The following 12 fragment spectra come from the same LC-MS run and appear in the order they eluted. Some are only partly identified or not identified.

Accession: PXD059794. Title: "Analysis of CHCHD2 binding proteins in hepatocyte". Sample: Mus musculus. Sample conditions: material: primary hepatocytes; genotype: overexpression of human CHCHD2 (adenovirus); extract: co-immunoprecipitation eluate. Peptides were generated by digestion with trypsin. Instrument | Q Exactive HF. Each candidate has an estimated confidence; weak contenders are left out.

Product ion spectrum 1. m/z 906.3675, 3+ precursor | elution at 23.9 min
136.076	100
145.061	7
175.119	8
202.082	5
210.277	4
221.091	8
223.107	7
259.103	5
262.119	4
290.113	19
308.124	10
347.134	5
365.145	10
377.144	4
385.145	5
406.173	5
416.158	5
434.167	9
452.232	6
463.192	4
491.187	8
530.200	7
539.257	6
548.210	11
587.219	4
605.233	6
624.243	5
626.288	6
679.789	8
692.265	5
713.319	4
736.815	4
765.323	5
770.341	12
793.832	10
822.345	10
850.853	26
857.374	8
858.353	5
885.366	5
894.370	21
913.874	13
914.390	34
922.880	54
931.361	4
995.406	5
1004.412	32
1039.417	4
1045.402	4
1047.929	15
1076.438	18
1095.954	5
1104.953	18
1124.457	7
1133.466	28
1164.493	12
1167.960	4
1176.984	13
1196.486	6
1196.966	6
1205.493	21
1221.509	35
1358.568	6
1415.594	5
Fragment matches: no ion series assigned
Putative peptide: unidentified

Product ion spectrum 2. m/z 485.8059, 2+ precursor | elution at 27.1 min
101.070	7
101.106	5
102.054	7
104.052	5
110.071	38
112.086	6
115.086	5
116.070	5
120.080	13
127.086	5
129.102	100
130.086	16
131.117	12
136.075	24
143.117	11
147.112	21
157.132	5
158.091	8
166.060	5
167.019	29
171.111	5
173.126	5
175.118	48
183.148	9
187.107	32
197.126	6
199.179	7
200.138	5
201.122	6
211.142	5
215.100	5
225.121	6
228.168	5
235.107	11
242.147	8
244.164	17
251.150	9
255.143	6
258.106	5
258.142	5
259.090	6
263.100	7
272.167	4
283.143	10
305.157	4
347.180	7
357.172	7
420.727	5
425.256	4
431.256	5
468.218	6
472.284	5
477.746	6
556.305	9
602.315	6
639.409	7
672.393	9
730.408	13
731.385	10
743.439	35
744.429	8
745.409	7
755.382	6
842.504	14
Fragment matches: no ion series assigned
Putative peptide: unassigned

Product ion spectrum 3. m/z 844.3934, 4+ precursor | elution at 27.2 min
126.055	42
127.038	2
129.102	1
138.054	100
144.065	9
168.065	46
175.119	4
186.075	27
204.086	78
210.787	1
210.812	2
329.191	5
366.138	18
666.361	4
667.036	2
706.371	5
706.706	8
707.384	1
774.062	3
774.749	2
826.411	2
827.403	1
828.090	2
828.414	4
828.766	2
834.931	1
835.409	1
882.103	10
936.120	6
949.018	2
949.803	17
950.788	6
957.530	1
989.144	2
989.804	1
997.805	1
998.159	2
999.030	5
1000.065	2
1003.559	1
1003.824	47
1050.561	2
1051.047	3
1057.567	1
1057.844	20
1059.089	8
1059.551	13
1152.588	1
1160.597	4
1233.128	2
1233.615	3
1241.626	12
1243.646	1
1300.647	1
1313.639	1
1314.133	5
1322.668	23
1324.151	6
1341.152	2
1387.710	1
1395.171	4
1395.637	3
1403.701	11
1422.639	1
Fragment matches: no ion series assigned
Putative peptide: no reliable match

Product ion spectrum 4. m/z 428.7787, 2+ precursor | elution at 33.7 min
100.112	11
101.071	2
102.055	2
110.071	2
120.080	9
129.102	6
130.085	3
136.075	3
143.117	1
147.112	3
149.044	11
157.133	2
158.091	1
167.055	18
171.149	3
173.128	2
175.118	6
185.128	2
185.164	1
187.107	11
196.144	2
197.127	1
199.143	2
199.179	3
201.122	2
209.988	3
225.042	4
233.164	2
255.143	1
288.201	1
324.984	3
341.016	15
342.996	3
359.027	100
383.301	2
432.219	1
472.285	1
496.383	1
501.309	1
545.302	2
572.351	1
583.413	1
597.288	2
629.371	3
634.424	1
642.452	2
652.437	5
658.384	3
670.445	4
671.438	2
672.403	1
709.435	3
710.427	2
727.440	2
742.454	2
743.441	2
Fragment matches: no ion series assigned
Putative peptide: no confident match

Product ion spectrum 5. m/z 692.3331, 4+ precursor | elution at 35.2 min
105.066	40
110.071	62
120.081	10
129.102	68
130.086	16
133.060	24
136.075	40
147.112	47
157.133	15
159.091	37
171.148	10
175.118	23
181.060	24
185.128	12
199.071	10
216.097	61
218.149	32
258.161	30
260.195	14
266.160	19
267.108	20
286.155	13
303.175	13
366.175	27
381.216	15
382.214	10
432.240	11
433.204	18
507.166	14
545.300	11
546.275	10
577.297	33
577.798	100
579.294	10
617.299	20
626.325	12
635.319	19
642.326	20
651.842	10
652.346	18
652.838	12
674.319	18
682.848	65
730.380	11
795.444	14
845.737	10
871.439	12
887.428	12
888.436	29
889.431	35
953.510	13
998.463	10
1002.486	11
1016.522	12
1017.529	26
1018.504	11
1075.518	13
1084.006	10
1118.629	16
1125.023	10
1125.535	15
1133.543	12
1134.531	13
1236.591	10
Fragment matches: no ion series assigned
Putative peptide: unknown

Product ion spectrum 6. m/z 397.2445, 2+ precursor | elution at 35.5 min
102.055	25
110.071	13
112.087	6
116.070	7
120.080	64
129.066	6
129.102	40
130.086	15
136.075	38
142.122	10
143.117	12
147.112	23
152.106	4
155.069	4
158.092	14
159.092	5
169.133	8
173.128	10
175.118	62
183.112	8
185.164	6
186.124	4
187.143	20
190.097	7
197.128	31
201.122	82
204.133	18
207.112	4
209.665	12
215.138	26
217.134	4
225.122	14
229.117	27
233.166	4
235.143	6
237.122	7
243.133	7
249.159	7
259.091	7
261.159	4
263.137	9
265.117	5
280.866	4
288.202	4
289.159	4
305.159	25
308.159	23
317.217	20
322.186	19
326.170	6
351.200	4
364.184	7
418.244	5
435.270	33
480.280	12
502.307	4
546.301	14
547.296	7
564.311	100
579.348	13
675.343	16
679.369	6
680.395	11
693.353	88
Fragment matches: {"y1-H2O": 129.102, "y1-NH3": 130.086, "imm Y": 136.075, "y1": 147.112, "y2-H2O": 186.124, "a2": 187.143, "b2-H2O": 197.128, "y2": 204.133, "b2": 215.138, "y3": 317.217, "int TVY": 364.184, "y4": 480.280, "y5": 579.348, "y6": 680.395}
Putative peptide: LTVYLGK
Confidence: 0.95
PTMs: none
Calculated mass: 792.4745 Da
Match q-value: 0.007
Order taken from the database: none

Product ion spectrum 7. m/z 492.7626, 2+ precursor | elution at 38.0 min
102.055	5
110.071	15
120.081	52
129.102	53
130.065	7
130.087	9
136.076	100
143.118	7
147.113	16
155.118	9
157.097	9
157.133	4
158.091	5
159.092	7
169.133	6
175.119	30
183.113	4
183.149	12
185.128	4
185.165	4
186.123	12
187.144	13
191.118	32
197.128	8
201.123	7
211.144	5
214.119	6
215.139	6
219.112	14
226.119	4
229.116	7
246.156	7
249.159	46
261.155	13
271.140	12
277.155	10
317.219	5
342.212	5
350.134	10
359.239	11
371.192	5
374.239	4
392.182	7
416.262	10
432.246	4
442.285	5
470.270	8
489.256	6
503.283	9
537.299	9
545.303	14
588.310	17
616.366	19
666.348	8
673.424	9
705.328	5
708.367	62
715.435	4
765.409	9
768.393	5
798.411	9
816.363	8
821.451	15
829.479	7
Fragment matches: no ion series assigned
Putative peptide: none found
Part of the spectrum fits: GVNVLADAVK, charge 2, m/z 493.29; its peaks: y1 147.113, b2 157.097, b3 271.140, y3 317.219, y4 432.246, y5 503.283, y6 616.366, y7 715.435, y8 829.479

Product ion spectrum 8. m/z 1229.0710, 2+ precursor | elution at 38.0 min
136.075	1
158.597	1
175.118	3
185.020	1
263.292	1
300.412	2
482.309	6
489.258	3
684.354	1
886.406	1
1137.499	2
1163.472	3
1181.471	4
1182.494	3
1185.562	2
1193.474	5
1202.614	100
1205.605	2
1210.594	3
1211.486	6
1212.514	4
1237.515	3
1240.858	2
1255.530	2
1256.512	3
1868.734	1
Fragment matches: no ion series assigned
Putative peptide: no confident match

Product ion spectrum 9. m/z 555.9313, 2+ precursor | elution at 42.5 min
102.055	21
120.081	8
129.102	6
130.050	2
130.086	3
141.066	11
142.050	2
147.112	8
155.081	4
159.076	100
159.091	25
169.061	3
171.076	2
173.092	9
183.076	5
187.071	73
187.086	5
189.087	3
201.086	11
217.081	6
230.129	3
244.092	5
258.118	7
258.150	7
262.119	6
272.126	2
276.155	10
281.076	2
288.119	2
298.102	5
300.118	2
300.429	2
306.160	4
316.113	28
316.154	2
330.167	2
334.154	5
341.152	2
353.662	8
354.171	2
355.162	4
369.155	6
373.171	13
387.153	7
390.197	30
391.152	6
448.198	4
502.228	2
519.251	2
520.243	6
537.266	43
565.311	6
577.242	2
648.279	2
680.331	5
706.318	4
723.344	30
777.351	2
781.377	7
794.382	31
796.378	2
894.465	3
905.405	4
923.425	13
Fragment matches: no ion series assigned
Putative peptide: no peptide assigned

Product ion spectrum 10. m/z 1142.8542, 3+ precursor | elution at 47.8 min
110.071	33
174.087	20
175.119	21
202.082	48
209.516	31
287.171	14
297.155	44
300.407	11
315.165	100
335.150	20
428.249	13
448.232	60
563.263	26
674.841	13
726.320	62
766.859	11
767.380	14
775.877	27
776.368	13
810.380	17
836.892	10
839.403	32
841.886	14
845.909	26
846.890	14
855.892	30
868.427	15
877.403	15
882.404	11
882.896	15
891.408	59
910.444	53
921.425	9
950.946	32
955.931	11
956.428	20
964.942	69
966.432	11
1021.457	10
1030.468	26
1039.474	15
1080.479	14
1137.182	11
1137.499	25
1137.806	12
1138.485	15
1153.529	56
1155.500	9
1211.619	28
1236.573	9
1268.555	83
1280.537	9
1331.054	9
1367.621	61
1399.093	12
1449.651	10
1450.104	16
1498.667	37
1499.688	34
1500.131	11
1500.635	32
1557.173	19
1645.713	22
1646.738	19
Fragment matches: no ion series assigned
Putative peptide: unidentified

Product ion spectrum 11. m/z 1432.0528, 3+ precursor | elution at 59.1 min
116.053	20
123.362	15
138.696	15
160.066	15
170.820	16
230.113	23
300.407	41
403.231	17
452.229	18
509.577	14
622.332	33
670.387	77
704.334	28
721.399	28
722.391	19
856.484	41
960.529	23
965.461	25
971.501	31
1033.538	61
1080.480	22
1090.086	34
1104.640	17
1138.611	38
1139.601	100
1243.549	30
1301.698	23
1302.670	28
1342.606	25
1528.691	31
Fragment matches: {"b2": 230.113, "y3": 452.229, "y5": 622.332, "y6": 721.399, "b6": 722.391, "b17-NH3++": 960.529, "y8": 965.461, "b18++": 1033.538, "y9": 1080.480, "b19++": 1090.086, "b9": 1104.640, "b20++": 1139.601, "y10": 1243.549, "y11": 1342.606, "y12": 1528.691}
Putative peptide: TQLEHILLRPDTYIGSVELVTQQMWVYDEDVGINYR
Confidence: 0.90
PTMs: none
Calculated mass: 4293.1416 Da
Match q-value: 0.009
Order taken from the database: T1-Q2, L3-I6, L7-R9, P10-E18, T21-M24, E29-D30, G32-I33, N34-R36

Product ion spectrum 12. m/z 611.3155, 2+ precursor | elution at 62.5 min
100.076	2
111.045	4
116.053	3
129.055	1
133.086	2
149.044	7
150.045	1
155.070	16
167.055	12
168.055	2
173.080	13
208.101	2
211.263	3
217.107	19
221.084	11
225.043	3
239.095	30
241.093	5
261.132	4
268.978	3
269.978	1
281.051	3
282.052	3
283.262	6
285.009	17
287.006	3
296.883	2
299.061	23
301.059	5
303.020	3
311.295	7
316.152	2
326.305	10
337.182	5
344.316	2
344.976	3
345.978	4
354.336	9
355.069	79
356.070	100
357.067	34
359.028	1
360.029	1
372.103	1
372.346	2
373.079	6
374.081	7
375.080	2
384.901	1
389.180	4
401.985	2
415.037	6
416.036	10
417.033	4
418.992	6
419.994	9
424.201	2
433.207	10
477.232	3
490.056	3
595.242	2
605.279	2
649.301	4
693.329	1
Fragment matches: no ion series assigned
Putative peptide: unassigned